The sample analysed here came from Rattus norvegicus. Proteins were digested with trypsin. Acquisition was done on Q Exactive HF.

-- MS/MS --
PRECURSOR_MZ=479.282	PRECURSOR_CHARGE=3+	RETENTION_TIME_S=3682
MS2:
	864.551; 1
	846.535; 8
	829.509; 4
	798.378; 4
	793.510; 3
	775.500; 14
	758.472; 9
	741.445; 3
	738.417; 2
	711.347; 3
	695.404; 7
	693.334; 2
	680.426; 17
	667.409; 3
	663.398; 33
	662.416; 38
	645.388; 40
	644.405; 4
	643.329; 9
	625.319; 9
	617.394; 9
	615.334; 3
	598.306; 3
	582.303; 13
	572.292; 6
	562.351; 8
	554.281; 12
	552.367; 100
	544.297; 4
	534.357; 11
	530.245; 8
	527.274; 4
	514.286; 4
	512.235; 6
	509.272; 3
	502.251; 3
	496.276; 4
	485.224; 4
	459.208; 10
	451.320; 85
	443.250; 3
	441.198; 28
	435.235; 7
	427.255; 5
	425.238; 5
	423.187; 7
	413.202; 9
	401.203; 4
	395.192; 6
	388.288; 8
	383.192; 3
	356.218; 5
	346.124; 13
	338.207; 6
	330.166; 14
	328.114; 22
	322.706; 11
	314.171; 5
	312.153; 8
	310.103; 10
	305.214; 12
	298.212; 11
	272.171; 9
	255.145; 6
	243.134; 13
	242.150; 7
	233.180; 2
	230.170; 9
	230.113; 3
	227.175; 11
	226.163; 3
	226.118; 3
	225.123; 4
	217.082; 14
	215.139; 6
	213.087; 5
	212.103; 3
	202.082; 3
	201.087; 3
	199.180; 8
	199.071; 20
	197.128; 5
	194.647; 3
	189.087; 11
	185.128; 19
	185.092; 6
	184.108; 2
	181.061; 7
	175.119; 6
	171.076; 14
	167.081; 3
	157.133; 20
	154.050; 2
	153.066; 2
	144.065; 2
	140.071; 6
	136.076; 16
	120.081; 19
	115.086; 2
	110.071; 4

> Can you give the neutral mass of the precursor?
1434.824 Da, from (m/z − 1.00728) × 3.

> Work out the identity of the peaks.
y1 +K(tmtpro) at 451.320, y1 2+ at 226.163, y2 +T at 552.367, y3 +Q at 680.426, y4 +L at 793.510, y5 +A at 864.551, b2 +ES at 217.082, b3 +E at 346.124, b4 +L at 459.208, b5 +L at 572.292, b6 +A at 643.329, y2-H2O at 534.357, y3-H2O at 662.416, y3-NH3 at 663.398, y4-H2O at 775.500, y5-H2O at 846.535, y9-NH3 2+ at 645.388, b2-H2O at 199.071, b3-H2O at 328.114, b4-H2O at 441.198, b5-H2O at 554.281, b6-H2O at 625.319, a2 at 189.087, a5 at 544.297, a6 at 615.334, LA-CO internal at 157.133, LA internal at 185.128, LL-CO internal at 199.180, QT-H2O internal at 212.103, EL-CO internal at 215.139, EL-H2O internal at 225.123, LL internal at 227.175, QT internal at 230.113, LQ internal at 242.150, EL internal at 243.134, LLA internal at 298.212, SEL-H2O internal at 312.153, SEL internal at 330.166, ELL-H2O internal at 338.207, ELL internal at 356.218, ELLA internal at 427.255, SELL internal at 443.250, tag ion at 305.214

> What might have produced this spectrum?
ESELLALQTK(tmtpro)
Probability: 99%
Could also be: nothing close

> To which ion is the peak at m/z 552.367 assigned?
Peak m/z 552.367 -> y2: the last 2 residues (TK), charge 1+.